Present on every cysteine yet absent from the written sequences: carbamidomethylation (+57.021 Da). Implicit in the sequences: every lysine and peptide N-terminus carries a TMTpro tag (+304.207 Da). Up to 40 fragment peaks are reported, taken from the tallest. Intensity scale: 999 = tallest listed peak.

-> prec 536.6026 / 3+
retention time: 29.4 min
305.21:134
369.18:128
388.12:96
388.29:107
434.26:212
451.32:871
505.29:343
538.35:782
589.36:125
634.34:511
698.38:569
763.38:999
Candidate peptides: {"EAEEM[+15.9949]CSK": 0.99}
Mods: oxidation on M5; Calculated monoisotopic mass: 1606.7828 Da; Error: +2.0 ppm; Explained intensity: 91%; Cleavages seen: 7 of 7; Measured neutral mass: 1606.786 Da
Fragment matches:
m/z 763.38: b(4)
m/z 451.32: y(1)
m/z 538.35: y(2)
m/z 698.38: y(3)
m/z 634.34: b(3)
m/z 505.29: b(2)
m/z 434.26: b(1)
m/z 305.21: cleaved tag

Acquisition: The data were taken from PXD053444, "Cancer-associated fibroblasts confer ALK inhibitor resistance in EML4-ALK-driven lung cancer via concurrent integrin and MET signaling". The origin of the sample is Homo sapiens. Protease used: trypsin. Recorded on Q Exactive.